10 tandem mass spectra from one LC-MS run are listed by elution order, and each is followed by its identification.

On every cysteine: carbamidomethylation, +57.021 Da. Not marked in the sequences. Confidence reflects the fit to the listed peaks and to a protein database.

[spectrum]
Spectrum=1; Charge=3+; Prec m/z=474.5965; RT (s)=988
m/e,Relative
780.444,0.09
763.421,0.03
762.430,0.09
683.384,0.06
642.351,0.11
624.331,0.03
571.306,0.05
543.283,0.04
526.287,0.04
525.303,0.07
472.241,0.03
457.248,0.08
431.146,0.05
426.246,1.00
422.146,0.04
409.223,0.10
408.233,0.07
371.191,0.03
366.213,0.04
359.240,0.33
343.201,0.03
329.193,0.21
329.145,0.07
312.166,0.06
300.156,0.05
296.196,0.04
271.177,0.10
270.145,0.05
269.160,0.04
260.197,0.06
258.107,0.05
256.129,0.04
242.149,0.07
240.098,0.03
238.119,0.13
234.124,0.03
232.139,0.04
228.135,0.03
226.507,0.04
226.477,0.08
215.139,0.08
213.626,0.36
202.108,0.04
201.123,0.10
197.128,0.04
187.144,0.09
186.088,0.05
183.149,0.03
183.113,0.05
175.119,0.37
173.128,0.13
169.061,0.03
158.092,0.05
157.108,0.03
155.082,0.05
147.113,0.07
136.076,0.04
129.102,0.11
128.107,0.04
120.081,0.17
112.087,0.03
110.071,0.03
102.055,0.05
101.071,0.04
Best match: VTLQEAPGTVPPGR
Match confidence: 99%
Close rivals: none found
Explained intensity: 69% | Protein: DNA replication licensing factor MCM2 (MCM2, P29469) | Residues the ladder does not order: V1-T2, L3-E5, G8-V10
Peak labels: 175.119: y1+, 232.139: y2+, 329.193: y3+, 426.246: y4+, 213.626: y4++, 683.384: y7+, 780.444: y8+, 201.123: b2+, 571.306: b5+, 642.351: b6+, 157.108: y1-H2O+, 158.092: y1-NH3+, 312.166: y3-NH3+, 408.233: y4-H2O+, 409.223: y4-NH3+, 762.430: y8-H2O+, 183.113: b2-H2O+, 296.196: b3-H2O+, 624.331: b6-H2O+, 173.128: a2+, 155.082: internal PG, 187.144: internal TL-CO, 197.128: internal VP, 215.139: internal TL, 238.119: internal PGT-H2O, 240.098: internal QE-H2O, 242.149: internal LQ, 256.129: internal PGT, 258.107: internal QE, 329.145: internal QEA, 343.201: internal TLQ, 371.191: internal LQE, 472.241: internal TLQE, 101.071: immonium Q, 102.055: immonium E, 112.087: immonium R-NH3

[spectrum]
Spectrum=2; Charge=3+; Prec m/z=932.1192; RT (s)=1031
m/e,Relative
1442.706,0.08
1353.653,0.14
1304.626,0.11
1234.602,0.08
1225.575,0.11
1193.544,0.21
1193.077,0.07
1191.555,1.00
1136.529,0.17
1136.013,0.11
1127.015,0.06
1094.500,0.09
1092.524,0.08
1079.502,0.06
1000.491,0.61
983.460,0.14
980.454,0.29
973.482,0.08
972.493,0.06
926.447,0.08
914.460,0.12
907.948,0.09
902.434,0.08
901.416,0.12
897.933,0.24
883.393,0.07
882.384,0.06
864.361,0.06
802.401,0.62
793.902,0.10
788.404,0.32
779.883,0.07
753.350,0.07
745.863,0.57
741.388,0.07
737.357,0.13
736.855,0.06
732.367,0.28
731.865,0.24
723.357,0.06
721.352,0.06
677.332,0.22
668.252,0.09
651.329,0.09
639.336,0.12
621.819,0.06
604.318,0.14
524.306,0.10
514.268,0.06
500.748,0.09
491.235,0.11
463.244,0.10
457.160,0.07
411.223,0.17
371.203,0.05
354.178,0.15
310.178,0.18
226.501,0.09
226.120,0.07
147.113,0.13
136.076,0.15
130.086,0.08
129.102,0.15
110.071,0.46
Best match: KEQQHSYVPQQHLPNPEDDITYK
Match confidence: 99%
Close rivals: none found
Explained intensity: 75% | Protein: RNA polymerase II degradation factor 1 (DEF1, P35732) | Residues the ladder does not order: K1-Q4, S6-Y7, P9-Q10, E17-D18
Peak labels: 147.113: y1+, 310.178: y2+, 411.223: y3+, 524.306: y4+, 639.336: y5+, 883.393: y7+, 980.454: y8+, 1094.500: y9+, 1191.555: y10+, 1304.626: y11+, 721.352: y12++, 897.933: y15++, 514.268: b4+, 651.329: b5+, 901.416: b7+, 1000.491: b8+, 500.748: b8++, 1225.575: b10+, 1353.653: b11+, 677.332: b11++, 745.863: b12++, 802.401: b13++, 907.948: b15++, 1136.013: b19++, 129.102: y1-H2O+, 130.086: y1-NH3+, 983.460: b8-NH3+, 736.855: b12-H2O++, 737.357: b12-NH3++, 793.902: b13-NH3++, 1127.015: b19-H2O++, 972.493: a8+, 926.447: p-NH3+++, 226.120: internal PQ, 354.178: internal PQQ, 457.160: internal PEDD, 491.235: internal PQQH, 604.318: internal PQQHL, 668.252: internal PNPEDD, 110.071: immonium H, 136.076: immonium Y

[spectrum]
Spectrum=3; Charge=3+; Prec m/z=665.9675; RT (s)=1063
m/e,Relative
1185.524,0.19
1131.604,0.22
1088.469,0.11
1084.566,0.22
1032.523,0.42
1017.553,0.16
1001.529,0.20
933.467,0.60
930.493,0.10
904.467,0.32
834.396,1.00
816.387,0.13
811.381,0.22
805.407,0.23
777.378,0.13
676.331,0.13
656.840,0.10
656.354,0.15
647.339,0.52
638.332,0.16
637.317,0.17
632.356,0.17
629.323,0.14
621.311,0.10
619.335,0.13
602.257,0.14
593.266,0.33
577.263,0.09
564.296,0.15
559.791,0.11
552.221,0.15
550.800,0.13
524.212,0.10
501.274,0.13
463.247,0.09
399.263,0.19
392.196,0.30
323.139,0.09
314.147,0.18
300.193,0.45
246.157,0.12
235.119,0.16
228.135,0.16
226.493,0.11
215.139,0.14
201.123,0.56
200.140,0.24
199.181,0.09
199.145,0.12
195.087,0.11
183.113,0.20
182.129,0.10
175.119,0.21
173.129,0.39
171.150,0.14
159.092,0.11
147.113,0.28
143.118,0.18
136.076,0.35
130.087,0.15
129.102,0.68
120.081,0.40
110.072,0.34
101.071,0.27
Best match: HGMKEEVPGWQEYYDK
Match confidence: 90%
Close rivals: none found
Explained intensity: 22% | Protein: Elongation factor 2 (EFT1, P32324) | Residues the ladder does not order: H1-G2, M3-V7, G9-D15
Peak labels: 147.113: y1+, 1088.469: y8+, 1185.524: y9+, 593.266: y9++, 195.087: b2+, 811.381: b7+, 129.102: y1-H2O+, 130.087: y1-NH3+, 101.071: immonium Q, 110.072: immonium H, 136.076: immonium Y, 159.092: immonium W

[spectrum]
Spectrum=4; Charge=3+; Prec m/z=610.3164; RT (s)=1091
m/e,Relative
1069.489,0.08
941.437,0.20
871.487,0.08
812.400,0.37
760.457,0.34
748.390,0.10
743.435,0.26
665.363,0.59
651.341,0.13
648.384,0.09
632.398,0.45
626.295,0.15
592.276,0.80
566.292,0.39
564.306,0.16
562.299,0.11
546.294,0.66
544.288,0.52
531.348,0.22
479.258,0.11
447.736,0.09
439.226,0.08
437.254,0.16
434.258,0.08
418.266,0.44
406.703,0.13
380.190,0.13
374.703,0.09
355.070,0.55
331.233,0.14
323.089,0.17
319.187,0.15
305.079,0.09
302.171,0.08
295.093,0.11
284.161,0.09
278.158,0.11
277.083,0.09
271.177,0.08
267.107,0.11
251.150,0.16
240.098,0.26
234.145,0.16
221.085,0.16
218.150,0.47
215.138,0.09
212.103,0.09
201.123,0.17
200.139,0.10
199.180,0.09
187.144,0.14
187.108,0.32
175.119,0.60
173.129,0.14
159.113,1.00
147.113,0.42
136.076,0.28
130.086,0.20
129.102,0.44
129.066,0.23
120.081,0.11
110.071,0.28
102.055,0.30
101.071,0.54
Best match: SVLHEVM(+15.99)EQQTISIAK
Match confidence: 90%
Close rivals: none found
Explained intensity: 58% | Protein: DNA replication licensing factor MCM4 (MCM4, P30665) | Residues the ladder does not order: S1-V2, L3-H4
Peak labels: 147.113: y1+, 218.150: y2+, 331.233: y3+, 418.266: y4+, 531.348: y5+, 632.398: y6+, 760.457: y7+, 187.108: b2+, 437.254: b4+, 566.292: b5+, 665.363: b6+, 812.400: b7+, 406.703: b7++, 941.437: b8+, 1069.489: b9+, 129.102: y1-H2O+, 130.086: y1-NH3+, 200.139: y2-H2O+, 201.123: y2-NH3+, 743.435: y7-NH3+, 871.487: y8-NH3+, 159.113: a2+, 187.144: internal TI-CO, 215.138: internal TI, 251.150: internal LH, 267.107: internal HE, 277.083: internal M(+15.99)E, 284.161: internal TIS-H2O, 302.171: internal TIS, 380.190: internal LHE, 479.258: internal VLHE, 101.071: immonium Q, 102.055: immonium E, 110.071: immonium H

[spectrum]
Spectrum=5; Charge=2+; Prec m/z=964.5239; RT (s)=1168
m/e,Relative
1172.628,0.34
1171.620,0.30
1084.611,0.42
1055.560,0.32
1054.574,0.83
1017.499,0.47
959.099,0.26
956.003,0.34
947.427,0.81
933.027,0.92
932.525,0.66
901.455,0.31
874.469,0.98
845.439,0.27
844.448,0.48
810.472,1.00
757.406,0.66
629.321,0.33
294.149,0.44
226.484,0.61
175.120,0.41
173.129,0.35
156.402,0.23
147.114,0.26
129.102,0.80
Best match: KKEEEISPIPQELLM(+15.99)K
Match confidence: 90%
Close rivals: none found
Explained intensity: 66% | Protein: DNA replication licensing factor MCM2 (MCM2, P29469) | Residues the ladder does not order: K1-I6, P8-I9, P10-L14
Peak labels: 147.114: y1+, 294.149: y2+, 874.469: y7+, 1084.611: y9+, 1171.620: y10+, 757.406: b6+, 844.448: b7+, 1054.574: b9+, 129.102: y1-H2O+, 810.472: y7-CH4SO+, 932.525: p-CH4SO++, 956.003: p-NH3++, 933.027: p-CH4SO++ 13C, 1172.628: y10+ 13C

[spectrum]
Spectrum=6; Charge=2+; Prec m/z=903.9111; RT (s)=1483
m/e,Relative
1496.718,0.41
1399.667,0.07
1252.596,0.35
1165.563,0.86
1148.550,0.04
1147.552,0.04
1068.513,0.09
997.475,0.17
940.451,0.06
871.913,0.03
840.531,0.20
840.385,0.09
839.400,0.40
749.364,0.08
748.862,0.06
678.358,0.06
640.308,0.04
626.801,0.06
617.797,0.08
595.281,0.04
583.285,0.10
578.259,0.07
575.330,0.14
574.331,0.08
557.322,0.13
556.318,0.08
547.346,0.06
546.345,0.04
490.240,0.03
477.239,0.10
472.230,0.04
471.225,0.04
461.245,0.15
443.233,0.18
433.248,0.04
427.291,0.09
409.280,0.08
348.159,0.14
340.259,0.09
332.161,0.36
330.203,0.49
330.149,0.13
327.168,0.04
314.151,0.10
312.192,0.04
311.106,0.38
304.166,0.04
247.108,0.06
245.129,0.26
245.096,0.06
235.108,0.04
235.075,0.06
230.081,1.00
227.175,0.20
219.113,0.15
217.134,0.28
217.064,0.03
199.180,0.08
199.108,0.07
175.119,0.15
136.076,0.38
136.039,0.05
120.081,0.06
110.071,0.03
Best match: YM(+15.99)PFSPAGTPFGFTDR
Match confidence: 99%
Close rivals: none found
Explained intensity: 56% | Protein: DNA polymerase alpha-binding protein (CTF4, Q01454) | Residues the ladder does not order: Y1-M2, P10-F11, G12-D15
Peak labels: 175.119: y1+, 595.281: y5+, 839.400: y7+, 940.451: y8+, 997.475: y9+, 1068.513: y10+, 1165.563: y11+, 583.285: y11++, 1252.596: y12+, 626.801: y12++, 1399.667: y13+, 1496.718: y14+, 748.862: y14++, 311.106: b2+, 578.259: y5-NH3+, 490.240: y9-H2O++, 1147.552: y11-H2O+, 617.797: y12-H2O++, 247.108: b2-CH4SO+, 871.913: p-CH4SO++, 199.108: internal TP, 217.134: internal PF-CO, 235.108: internal FS, 245.096: internal M(+15.99)P, 245.129: internal PF, 314.151: internal PFS-H2O, 327.168: internal PAGT, 332.161: internal PFS, 120.081: immonium F, 136.076: immonium Y, 749.364: y14++ 13C, 1148.550: y11-H2O+ 13C

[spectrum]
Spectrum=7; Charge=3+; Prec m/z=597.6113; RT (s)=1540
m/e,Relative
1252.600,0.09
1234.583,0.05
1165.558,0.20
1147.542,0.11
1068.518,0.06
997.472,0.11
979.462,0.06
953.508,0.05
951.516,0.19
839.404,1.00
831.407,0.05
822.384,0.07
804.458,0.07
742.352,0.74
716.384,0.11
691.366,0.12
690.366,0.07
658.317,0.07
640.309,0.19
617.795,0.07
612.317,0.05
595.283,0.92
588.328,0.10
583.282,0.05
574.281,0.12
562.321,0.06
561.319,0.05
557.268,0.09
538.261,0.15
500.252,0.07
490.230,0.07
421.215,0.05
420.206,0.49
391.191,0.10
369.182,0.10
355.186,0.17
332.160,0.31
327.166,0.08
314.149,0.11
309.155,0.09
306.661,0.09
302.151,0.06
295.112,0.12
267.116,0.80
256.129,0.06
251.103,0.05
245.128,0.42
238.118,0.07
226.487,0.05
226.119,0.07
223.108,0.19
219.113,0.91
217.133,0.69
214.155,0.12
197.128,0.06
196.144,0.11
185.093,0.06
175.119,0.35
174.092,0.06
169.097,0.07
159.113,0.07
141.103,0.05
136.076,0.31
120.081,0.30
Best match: YMPFSPAGTPFGFTDR
Match confidence: 99%
Close rivals: none found
Explained intensity: 72% | Protein: DNA polymerase alpha-binding protein (CTF4, Q01454) | Residues the ladder does not order: Y1-M2, P3-F4, G8-T9, T14-D15
Peak labels: 175.119: y1+, 391.191: y3+, 538.261: y4+, 595.283: y5+, 742.352: y6+, 839.404: y7+, 420.206: y7++, 997.472: y9+, 1068.518: y10+, 1165.558: y11+, 583.282: y11++, 1252.600: y12+, 295.112: b2+, 822.384: y7-NH3+, 979.462: y9-H2O+, 490.230: y9-H2O++, 1147.542: y11-H2O+, 574.281: y11-H2O++, 1234.583: y12-H2O+, 617.795: y12-H2O++, 267.116: a2+, 141.103: internal PA-CO, 169.097: internal PA, 185.093: internal SP, 217.133: internal PF-CO, 226.119: internal PAG, 238.118: internal SPA-H2O, 245.128: internal PF, 256.129: internal SPA, 302.151: internal PFG, 314.149: internal PFS-H2O, 327.166: internal PAGT, 332.160: internal PFS, 500.252: internal PFSPA, 557.268: internal PFSPAG, 120.081: immonium F, 136.076: immonium Y

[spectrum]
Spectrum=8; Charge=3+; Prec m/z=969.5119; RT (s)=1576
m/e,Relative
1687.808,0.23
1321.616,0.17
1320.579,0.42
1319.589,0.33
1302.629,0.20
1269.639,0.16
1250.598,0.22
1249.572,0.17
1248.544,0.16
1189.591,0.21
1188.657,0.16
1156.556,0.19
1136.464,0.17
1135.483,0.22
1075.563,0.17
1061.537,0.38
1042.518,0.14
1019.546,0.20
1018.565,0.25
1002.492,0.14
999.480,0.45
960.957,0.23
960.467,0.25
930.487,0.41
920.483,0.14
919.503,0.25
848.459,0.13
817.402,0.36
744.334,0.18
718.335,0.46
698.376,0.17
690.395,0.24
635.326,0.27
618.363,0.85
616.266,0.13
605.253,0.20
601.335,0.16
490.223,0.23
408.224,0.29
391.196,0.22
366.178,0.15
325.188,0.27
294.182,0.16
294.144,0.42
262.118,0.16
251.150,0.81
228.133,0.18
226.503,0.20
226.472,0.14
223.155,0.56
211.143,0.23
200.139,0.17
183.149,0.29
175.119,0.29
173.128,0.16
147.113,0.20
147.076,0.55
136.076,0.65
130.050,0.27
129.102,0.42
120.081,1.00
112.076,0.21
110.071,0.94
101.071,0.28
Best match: ILQHLDQAVGLNTSNLQMLVLDEADR
Match confidence: 90%
Close rivals: none found
Explained intensity: 27% | Protein: ATP-dependent RNA helicase HCA4 (HCA4, P20448) | Residues the ladder does not order: I1-Q7, G10-L11, N12-L16, E23-D25
Peak labels: 175.119: y1+, 490.223: y4+, 605.253: y5+, 718.335: y6+, 817.402: y7+, 930.487: y8+, 1061.537: y9+, 1189.591: y10+, 848.459: b7+, 919.503: b8+, 1018.565: b9+, 1188.657: b11+, 294.182: b5-H2O++, 228.133: internal AVG, 366.178: internal HLD, 101.071: immonium Q, 110.071: immonium H

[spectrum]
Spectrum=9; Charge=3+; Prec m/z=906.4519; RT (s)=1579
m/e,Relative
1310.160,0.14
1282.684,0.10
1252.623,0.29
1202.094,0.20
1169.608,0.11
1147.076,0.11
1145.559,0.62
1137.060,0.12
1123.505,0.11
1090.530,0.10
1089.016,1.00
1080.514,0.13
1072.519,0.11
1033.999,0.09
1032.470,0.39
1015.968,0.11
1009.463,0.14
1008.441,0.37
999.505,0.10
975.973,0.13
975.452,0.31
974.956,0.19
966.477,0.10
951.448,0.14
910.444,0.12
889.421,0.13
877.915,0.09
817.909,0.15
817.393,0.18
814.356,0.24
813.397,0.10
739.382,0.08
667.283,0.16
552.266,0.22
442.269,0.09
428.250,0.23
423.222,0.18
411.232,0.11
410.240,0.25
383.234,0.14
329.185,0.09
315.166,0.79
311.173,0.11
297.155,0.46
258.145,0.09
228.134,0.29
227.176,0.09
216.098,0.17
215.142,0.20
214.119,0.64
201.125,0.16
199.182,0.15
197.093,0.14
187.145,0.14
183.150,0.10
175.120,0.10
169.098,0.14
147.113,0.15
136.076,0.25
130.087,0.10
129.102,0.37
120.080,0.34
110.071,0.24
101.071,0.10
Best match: VNTLILDEADRLLQDGHFDEFEK
Match confidence: 99%
Close rivals: none found
Explained intensity: 70% | Protein: ATP-dependent RNA helicase MAK5 (MAK5, P38112) | Residues the ladder does not order: V1-N2, A9-D10, R11-D15, G16-H17, F21-E22
Peak labels: 147.113: y1+, 423.222: y3+, 552.266: y4+, 667.283: y5+, 814.356: y6+, 1008.441: y8+, 817.393: y13++, 910.444: y15++, 974.956: y16++, 1032.470: y17++, 1089.016: y18++, 1145.559: y19++, 1202.094: y20++, 1252.623: y21++, 214.119: b2+, 315.166: b3+, 428.250: b4+, 129.102: y1-H2O+, 130.087: y1-NH3+, 258.145: y2-H2O+, 1080.514: y18-NH3++, 1137.060: y19-NH3++, 197.093: b2-NH3+, 297.155: b3-H2O+, 410.240: b4-H2O+, 199.182: internal LI-CO, 216.098: internal NT, 227.176: internal LI, 442.269: internal NTLI, 101.071: immonium Q, 110.071: immonium H, 120.080: immonium F, 975.452: y16++ 13C

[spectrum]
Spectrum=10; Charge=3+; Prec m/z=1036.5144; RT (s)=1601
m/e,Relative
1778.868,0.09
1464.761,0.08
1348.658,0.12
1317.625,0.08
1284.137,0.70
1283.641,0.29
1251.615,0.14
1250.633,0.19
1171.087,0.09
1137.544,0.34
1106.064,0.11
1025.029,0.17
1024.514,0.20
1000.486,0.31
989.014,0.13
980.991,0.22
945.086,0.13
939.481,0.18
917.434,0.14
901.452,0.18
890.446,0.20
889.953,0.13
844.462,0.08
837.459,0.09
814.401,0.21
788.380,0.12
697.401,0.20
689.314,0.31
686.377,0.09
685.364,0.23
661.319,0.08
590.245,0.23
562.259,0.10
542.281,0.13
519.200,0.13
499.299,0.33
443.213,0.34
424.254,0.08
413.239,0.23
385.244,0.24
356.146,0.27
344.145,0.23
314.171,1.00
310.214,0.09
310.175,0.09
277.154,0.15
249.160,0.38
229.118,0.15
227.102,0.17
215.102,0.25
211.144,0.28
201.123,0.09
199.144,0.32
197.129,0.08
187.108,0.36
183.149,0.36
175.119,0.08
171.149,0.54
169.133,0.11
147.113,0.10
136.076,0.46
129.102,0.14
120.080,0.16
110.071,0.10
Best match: VVDVEPEEYAVVAQDTIIHWEGEPINR
Match confidence: 99%
Close rivals: none found
Explained intensity: 70% | Protein: Cell division control protein 48 (CDC48, P25694) | Residues the ladder does not order: P6-E8, Y9-A10, A13-D15, T16-I17, G22-E23, P24-N26
Peak labels: 175.119: y1+, 499.299: y4+, 685.364: y6+, 814.401: y7+, 1000.486: y8+, 1137.544: y9+, 1250.633: y10+, 1464.761: y12+, 889.953: y15++, 939.481: y16++, 989.014: y17++, 1106.064: y19++, 1283.641: y22++, 199.144: b2+, 314.171: b3+, 413.239: b4+, 542.281: b5+, 171.149: a2+, 385.244: a4+, 183.149: internal PI-CO, 187.108: internal VD-CO, 201.123: internal VE-CO, 211.144: internal PI, 215.102: internal VD, 227.102: internal EP, 229.118: internal VE, 344.145: internal DVE, 356.146: internal EPE, 443.213: internal VDVE, 590.245: internal PEEYA, 689.314: internal PEEYAV, 110.071: immonium H, 136.076: immonium Y, 1284.137: y22++ 13C

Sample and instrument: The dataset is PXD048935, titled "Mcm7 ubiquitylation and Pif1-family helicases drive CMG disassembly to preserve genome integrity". The sample was sourced from Saccharomyces cerevisiae. IgG bead immunoprecipitation from S-phase yeast extracts; SDS-PAGE on 4-12% Bis-Tris gels; each lane cut into 40 slices, trypsin digested (GeLC40); LC-MS/MS on Orbitrap Exploris 480; Scaffold analysis. The sample: strain: W303 background; material: cell extract immunoprecipitate; time: mid S-phase; extract: IgG immunoprecipitation, gel lane cut into 40 slices. Digestion enzyme: trypsin. Mass spectrometer: Orbitrap Exploris 480.